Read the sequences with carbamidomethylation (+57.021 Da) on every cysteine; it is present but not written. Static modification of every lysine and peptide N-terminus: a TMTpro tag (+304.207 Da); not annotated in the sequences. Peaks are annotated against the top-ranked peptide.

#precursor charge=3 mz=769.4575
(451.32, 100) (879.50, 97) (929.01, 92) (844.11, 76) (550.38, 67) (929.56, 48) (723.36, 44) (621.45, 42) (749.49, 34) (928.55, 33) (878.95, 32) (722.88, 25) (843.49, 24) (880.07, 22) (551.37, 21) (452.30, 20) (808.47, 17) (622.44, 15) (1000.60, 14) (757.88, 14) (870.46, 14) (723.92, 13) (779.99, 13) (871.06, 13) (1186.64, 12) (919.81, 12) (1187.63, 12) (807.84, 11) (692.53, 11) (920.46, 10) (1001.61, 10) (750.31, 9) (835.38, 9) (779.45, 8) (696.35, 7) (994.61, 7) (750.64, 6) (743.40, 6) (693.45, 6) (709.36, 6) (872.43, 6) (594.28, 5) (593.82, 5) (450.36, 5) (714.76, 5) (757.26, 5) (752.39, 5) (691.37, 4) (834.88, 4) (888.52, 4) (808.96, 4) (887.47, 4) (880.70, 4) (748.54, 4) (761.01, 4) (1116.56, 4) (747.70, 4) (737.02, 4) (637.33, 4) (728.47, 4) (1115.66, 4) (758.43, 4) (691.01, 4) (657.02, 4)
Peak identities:
451.32,y1 +K
550.38,y2 +V
621.45,y3 +A
692.53,y4 +A
749.49,y5 +G
888.52,y15^2+
887.47,b5
1000.60,b6 +L
1115.66,b7 +D
1186.64,b8 +A
593.82,b8^2+
637.33,b9^2+ +S
723.36,b11^2+ +NG
779.45,b12^2+ +L
807.84,b13^2+ +G
843.49,b14^2+ +A
878.95,b15^2+ +A
929.01,b16^2+ +V
452.30,y1 isotope
551.37,y2 isotope
622.44,y3 isotope
693.45,y4 isotope
750.31,y5 isotope
1001.61,b6 isotope
1187.63,b8 isotope
Sequence: LLNELLDASNGLGAAVK, secure
PTMs: only the fixed ones; Monoisotopic mass: 2305.3502 Da; Precursor mass error: +0.2 ppm; Share of listed intensity explained: 53%; Cleavages seen: 12 of 16; Species: Streptomyces formicae; Observed mass: 2305.351 Da; Residues whose order the peaks leave open: L1-L2, N3-L5, N10-G11

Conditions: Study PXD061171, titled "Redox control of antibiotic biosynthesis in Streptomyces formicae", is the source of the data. Sample origin: Streptomyces formicae. The sample: material: whole-cell biomass; medium: SFM agar; time: 5 days growth. Digestion protease: trypsin. Instrument: Orbitrap Eclipse (fragmentation by CID). Fragments were measured at unit resolution, so match them within 0.5 m/z.